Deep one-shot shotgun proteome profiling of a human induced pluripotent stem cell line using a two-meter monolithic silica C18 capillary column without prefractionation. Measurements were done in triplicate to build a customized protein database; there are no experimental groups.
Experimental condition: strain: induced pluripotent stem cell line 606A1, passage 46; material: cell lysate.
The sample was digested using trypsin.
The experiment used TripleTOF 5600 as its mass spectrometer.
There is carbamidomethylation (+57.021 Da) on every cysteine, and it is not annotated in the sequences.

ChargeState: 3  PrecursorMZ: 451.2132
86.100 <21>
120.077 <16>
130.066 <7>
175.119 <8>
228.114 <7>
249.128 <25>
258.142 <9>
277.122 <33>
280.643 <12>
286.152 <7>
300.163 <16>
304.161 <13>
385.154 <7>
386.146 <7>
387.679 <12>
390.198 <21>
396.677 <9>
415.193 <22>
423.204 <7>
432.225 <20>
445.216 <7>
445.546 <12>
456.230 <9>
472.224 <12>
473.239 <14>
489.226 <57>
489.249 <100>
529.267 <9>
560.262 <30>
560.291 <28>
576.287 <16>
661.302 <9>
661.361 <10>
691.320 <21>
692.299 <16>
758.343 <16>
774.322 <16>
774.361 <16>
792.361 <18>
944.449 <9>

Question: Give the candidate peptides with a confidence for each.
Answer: FEIWDTAGQER
Probability: 99%

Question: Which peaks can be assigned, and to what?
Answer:
86.100: imm L/I
175.119: y1
249.128: a2
277.122: b2
280.643: y5^2+
286.152: y2-H2O
304.161: y2
390.198: b3
415.193: y3-NH3
432.225: y3
445.216: precursor-H2O^3+
445.546: precursor-NH3^3+
472.224: y4-NH3
489.249: y4
529.267: y9-H2O^2+
560.291: y5
576.287: b4
691.320: b5
758.343: y7-H2O
774.361: b6-H2O
792.361: b6

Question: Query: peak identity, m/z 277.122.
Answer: The peak at m/z 277.122 is the ion b2, which here means the first 2 residues (FE), charge 1+.

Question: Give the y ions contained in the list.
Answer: y1, y2, y3, y4 and y5.

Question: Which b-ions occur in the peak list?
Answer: b2, b3, b4, b5 and b6.

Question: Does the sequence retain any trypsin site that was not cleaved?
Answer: None were missed.